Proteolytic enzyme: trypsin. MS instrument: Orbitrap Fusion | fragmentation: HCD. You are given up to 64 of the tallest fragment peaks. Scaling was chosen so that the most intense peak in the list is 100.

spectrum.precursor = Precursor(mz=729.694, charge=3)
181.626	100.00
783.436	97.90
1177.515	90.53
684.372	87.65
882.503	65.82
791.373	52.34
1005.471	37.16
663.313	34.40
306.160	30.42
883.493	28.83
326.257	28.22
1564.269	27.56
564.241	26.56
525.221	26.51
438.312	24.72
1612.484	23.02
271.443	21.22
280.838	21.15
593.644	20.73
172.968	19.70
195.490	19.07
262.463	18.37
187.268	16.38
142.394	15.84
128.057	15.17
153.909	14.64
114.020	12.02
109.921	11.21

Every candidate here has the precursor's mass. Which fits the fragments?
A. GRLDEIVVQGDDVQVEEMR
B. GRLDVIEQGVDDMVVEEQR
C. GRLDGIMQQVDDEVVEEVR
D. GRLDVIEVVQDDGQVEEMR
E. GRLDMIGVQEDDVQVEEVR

A, that is, GRLDEIVVQGDDVQVEEMR.

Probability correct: 0.99
Assigned peaks: 306.160 y2 | 564.241 y4 | 663.313 y5 | 791.373 y6 | 1005.471 y8 | 1177.515 y10 | 684.372 b6 | 783.436 b7 | 882.503 b8